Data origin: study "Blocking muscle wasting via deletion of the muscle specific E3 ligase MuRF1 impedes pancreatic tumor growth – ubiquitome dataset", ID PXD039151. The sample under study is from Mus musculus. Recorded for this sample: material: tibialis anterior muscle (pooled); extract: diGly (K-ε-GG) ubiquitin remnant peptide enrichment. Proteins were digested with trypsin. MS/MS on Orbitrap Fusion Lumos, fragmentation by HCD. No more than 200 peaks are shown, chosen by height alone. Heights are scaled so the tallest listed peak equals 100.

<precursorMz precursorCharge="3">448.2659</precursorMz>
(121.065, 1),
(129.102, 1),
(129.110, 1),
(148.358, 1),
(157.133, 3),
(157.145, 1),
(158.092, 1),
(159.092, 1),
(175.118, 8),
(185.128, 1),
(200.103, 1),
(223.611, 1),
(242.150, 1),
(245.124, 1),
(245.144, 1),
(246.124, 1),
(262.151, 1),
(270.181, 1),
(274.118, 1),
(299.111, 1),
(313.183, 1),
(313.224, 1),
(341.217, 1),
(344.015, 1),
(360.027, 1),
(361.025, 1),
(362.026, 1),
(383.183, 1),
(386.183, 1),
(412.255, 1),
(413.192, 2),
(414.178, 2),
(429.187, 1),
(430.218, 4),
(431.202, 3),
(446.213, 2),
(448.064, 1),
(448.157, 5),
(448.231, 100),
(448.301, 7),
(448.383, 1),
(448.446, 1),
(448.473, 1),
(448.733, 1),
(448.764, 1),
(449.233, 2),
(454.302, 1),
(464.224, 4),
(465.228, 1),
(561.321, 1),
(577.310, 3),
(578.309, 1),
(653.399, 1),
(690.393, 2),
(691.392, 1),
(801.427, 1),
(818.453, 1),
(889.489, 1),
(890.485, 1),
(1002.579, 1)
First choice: ALGVLSQLIWSR (prob. 0.99)
Mods: none
Explained intensity: 18%
Observed mass: 1341.776 Da
Residues whose order the peaks leave open: A1-L2, S6-L8, I9-W10
Fragment annotation: 175.118 y1 +R, 262.151 y2 +S, 561.321 y4 +IW, 889.489 y7 +SQL, 1002.579 y8 +L, 185.128 b2 +AL, 242.150 b3 +G, 341.217 b4 +V, 454.302 b5 +L, 158.092 y1-NH3, 245.124 y2-NH3, 430.218 y3-H2O, 431.202 y3-NH3, 157.133 a2, 313.224 a4, 246.124 internal WS-CO, 270.181 internal LGV, 274.118 internal WS, 159.092 imm W, 890.485 y7 13C